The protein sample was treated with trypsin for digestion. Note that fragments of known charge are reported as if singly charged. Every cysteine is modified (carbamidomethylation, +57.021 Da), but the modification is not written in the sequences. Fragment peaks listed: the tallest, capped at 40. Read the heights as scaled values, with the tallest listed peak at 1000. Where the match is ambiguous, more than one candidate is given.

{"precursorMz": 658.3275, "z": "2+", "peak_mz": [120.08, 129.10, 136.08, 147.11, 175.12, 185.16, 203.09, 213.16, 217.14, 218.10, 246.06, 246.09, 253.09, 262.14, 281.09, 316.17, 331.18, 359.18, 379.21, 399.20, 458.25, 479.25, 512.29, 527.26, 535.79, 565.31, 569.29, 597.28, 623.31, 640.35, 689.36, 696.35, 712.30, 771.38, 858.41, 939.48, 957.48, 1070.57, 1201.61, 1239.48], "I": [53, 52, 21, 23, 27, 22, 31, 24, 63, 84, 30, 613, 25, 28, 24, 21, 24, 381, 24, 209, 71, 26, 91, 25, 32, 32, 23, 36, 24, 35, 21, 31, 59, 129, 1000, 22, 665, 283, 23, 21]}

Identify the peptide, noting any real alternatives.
{"[+43.0058]-AMLVSMQLHDK": 0.85}

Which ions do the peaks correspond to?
{"129.10": "y1-H2O", "147.11": "y1", "185.16": "LV-CO internal", "213.16": "LV internal", "218.10": "a2", "246.09": "b2", "253.09": "HD internal", "262.14": "y2", "331.18": "a3", "359.18": "b3", "379.21": "QLH internal", "399.20": "y3", "458.25": "b4", "479.25": "y8^2", "512.29": "y4", "535.79": "y9^2", "623.31": "y5-NH3", "640.35": "y5", "771.38": "y6", "858.41": "y7", "939.48": "y8-H2O", "957.48": "y8", "1070.57": "y9", "1201.61": "y10"}

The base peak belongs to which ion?
The ion at m/z 858.41 is y7, corresponding to the last 7 residues (SMQLHDK), charge 1+.